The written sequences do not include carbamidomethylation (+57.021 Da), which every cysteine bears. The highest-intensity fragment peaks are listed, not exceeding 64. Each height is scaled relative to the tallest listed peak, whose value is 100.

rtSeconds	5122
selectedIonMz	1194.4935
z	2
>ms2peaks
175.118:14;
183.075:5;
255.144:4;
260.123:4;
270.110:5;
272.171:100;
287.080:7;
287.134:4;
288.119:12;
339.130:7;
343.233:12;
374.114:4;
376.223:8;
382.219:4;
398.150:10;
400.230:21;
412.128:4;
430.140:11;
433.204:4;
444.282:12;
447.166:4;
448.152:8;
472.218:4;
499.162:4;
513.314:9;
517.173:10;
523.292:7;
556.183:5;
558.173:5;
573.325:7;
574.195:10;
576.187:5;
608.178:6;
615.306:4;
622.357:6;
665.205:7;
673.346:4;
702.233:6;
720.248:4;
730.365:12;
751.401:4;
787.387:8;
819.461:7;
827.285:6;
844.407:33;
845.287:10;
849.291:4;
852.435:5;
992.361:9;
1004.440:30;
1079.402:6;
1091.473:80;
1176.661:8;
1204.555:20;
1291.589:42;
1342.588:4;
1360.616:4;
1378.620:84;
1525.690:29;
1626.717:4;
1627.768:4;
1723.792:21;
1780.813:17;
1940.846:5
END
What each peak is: [(175.12, "y1"), (183.08, "b2-H2O"), (255.14, "y2-NH3"), (260.12, "a3"), (270.11, "b3-H2O"), (272.17, "y2"), (288.12, "b3"), (382.22, "y3-H2O"), (400.23, "y3"), (430.14, "b4-H2O"), (448.15, "b4"), (513.31, "y4"), (608.18, "b5"), (665.21, "b6"), (673.35, "y5"), (730.37, "y6"), (787.39, "y7"), (844.41, "y8"), (845.29, "b8-H2O"), (992.36, "b9-H2O"), (1004.44, "y9"), (1079.40, "b10-H2O"), (1091.47, "y10"), (1204.56, "y11"), (1291.59, "y12"), (1360.62, "y13-H2O"), (1378.62, "y13"), (1525.69, "y14"), (1723.79, "y16"), (1780.81, "y17"), (1940.85, "y18")]
Proposed peptide: [Acetyl]-TGSCCGPTFSSLSCGGGCLQPR, probability 99%
Mods: acetylation on the N-terminus | Monoisotopic mass: 2386.9763 Da | Mass error: -1.6 ppm | Backbone bonds with an ion: 18 of 21

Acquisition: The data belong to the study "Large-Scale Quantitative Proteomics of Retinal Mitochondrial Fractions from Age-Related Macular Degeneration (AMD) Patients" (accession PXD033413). Material from Homo sapiens was analysed. The sample: material: retinal pigment epithelium, organelle-enriched fraction; clinical group: no AMD (Minnesota Grading System stage 1). Digestion protease: trypsin. Spectrometer: Orbitrap Fusion Lumos.